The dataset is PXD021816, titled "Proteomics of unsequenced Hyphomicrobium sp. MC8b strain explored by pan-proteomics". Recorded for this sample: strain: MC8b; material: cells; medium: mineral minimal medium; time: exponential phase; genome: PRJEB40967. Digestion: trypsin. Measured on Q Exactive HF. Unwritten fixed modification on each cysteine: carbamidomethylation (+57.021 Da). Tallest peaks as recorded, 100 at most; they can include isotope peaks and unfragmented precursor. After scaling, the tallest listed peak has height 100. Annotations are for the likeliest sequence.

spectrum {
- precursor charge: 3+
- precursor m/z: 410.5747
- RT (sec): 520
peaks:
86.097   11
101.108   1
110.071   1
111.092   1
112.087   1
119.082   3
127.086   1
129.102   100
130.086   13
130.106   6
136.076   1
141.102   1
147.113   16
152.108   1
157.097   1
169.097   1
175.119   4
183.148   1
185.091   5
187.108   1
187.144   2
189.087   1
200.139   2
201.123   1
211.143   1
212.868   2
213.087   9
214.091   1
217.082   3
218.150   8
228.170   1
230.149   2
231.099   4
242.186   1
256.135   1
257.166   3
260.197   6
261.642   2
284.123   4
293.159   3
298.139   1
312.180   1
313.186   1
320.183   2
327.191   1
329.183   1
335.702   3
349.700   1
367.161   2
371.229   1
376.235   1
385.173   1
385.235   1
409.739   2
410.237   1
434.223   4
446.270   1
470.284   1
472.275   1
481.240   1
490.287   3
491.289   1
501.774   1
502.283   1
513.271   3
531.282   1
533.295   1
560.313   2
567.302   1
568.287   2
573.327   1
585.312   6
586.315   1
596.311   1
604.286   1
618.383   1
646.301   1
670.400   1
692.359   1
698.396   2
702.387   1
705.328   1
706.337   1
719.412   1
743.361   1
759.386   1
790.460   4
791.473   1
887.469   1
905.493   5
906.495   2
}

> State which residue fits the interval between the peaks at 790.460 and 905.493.
The two peaks differ by 115.033; this matches aspartate (D), residue mass 115.027.

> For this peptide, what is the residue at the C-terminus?
Lysine (K).

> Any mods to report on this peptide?
None.

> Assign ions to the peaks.
86.097 -> Imm-L/I; 101.108 -> Imm-K; 129.102 -> y1-H2O; 130.086 -> y1-NH3; 130.106 -> y1-H2O 13C; 147.113 -> y1; 211.143 -> b2-NH3; 228.170 -> b2; 242.186 -> y2-H2O; 260.197 -> y2; 284.123 -> internal PDA; 371.229 -> y3-H2O; 385.173 -> internal PDAT; 472.275 -> y4-H2O; 490.287 -> y4; 491.289 -> y4 13C; 501.774 -> y9++; 533.295 -> b10-H2O++; 618.383 -> y5; 790.460 -> y7; 905.493 -> y8; 906.495 -> y8 13C

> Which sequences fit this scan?
VKPDATKTEIK, probability 99%

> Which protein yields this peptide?
Large ribosomal subunit protein uL23 (rplW, N0B7F8, Hyphomicrobium denitrificans), residues 33 to 43.